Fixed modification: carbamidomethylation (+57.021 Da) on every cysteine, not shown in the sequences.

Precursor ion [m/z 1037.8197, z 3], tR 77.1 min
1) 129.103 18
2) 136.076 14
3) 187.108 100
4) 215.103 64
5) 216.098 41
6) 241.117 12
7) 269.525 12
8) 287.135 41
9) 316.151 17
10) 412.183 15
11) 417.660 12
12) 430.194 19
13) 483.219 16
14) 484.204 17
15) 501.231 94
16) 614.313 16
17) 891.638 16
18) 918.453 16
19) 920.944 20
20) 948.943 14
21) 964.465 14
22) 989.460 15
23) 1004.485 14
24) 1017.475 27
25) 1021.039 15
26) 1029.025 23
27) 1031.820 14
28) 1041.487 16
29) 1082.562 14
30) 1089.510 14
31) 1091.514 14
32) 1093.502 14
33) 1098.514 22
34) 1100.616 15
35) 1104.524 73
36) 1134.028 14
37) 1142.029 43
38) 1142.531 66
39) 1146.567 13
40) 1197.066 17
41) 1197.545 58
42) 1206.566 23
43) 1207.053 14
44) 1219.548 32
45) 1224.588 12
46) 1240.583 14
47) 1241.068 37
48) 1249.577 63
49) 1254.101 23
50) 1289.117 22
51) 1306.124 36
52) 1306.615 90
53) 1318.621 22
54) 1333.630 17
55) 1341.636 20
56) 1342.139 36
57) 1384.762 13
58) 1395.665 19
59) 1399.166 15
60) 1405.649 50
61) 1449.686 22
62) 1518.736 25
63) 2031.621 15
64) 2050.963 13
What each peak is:
m/z 918.453: y8
m/z 1104.524: y10
m/z 1219.548: y11
m/z 1318.621: y12
m/z 1405.649: y13
m/z 1518.736: y14
m/z 948.943: y18^2
m/z 1041.487: y20^2
m/z 1098.514: y21^2
m/z 1142.029: y22^2
m/z 1249.577: y24^2
m/z 1306.124: y25^2
m/z 1341.636: y26^2
m/z 215.103: b2
m/z 316.151: b3
m/z 430.194: b4
m/z 501.231: b5
m/z 614.313: b6
m/z 1004.485: b20^2
m/z 1089.510: y21-H2O^2
m/z 1197.066: y23-H2O^2
m/z 1240.583: y24-H2O^2
m/z 1241.068: y24-NH3^2
m/z 412.183: b4-H2O
m/z 483.219: b5-H2O
m/z 484.204: b5-NH3
m/z 1197.545: b12-H2O
m/z 187.108: a2
m/z 1031.820: precursor-H2O^3
m/z 216.098: int TN
m/z 287.135: int TNA
m/z 1142.531: y22^2 13C
m/z 1306.615: y25^2 13C
m/z 1342.139: y26^2 13C
Shortlist:
1. DVTNALSQSNGQGPSHLSVDGEERAIEVDS - 99%
Chemical formula: C126H203N39O53 | Precursor mass error: -0.5 ppm | Intensity explained: 72% | Cleavages seen: 15 of 29 | Measured neutral mass: 3110.437 Da | Order not shown by the fragments: D1-V2, S7-Q8, G11-Q12, G13-H16, G21-E22, E23-S30

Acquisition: Proteins were cut into peptides with Asp-N. Spectra were recorded on Orbitrap Exploris 480 using HCD fragmentation.